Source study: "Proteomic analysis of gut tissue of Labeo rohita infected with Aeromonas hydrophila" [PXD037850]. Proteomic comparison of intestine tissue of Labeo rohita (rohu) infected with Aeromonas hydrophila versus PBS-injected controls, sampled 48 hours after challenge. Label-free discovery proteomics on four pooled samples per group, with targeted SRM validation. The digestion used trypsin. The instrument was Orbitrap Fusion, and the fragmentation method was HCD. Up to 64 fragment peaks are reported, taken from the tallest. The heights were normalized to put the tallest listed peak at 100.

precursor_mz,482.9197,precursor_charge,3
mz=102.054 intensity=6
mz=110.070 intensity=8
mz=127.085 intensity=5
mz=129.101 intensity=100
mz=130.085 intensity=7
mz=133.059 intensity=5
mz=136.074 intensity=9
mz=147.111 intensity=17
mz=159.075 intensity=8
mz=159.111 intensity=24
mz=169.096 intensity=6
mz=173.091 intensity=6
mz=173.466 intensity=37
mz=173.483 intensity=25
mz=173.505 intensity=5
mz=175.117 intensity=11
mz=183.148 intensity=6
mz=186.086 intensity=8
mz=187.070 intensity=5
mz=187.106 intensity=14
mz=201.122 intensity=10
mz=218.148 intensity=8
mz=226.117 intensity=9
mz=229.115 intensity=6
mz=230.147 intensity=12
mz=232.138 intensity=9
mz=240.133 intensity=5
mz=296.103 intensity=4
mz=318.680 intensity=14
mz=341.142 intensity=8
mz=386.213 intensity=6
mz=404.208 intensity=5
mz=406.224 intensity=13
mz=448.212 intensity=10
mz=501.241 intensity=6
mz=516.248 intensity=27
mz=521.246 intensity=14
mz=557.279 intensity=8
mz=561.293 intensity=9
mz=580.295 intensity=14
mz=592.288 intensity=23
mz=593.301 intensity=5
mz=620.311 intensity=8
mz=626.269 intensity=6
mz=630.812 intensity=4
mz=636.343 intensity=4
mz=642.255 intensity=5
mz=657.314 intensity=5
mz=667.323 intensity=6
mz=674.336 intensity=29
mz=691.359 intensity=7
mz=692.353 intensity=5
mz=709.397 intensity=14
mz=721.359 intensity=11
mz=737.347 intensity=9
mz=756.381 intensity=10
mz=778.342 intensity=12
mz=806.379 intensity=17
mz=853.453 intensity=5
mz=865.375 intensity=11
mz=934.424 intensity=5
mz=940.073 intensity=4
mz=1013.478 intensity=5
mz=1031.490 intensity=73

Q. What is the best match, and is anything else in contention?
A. VSTKPQDVADSTAK
ID confidence: near certain
Other contenders: n/a

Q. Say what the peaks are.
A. 129.101 is y1-H2O, 130.085 is y1-NH3, 147.111 is y1, 159.075 is AD-CO internal, 159.111 is a2, 169.096 is b2-H2O, 173.091 is TA internal, 187.070 is AD internal, 187.106 is b2, 201.122 is y2-NH3, 218.148 is y2, 226.117 is PQ internal, 230.147 is TK internal, 341.142 is PQD internal, 406.224 is y4, 516.248 is y10^2, 521.246 is y5, 580.295 is y11^2, 592.288 is y6, 626.269 is PQDVAD internal, 630.812 is y12^2, 674.336 is y13^2, 691.359 is y7, 756.381 is b7, 806.379 is y8, 1013.478 is y10-H2O, 1031.490 is y10

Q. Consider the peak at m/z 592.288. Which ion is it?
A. m/z 592.288 is labelled y6, which refers to the last 6 residues (ADSTAK), charge 1+.